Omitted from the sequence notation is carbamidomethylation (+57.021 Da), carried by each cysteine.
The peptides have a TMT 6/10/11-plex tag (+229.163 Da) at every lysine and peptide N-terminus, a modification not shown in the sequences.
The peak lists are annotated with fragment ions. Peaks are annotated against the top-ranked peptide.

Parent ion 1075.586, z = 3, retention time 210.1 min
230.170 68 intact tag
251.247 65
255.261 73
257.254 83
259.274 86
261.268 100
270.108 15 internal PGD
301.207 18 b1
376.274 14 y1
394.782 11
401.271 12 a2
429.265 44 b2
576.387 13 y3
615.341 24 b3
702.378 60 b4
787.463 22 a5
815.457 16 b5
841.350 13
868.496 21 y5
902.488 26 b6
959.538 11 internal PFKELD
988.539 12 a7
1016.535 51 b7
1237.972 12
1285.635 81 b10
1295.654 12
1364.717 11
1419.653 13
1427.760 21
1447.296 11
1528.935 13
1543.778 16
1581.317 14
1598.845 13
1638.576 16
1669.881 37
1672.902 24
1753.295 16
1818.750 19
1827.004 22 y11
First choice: AQWSISNPGDIPFKELDEYLSK - 0.99
Modifications: only the fixed ones | Intensity explained: 44% | Bond coverage: 12 of 21 | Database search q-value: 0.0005 | Observed mass: 3223.736 Da | Residues whose order the peaks leave open: P8-D10, P12-D17, E18-Y19, L20-S21

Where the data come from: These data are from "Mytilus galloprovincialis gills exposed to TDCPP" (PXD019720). The sample was sourced from Mytilus galloprovincialis. Sample details: run type: fraction series; material: gills; mixed conditions: control, solvent control (acetone) and TDCPP 10 µg/L at 7 and 28 days; extract: high pH reversed-phase peptide fraction; fraction: fraction 6. The peptides result from digestion with trypsin. Instrument | LTQ Orbitrap Elite.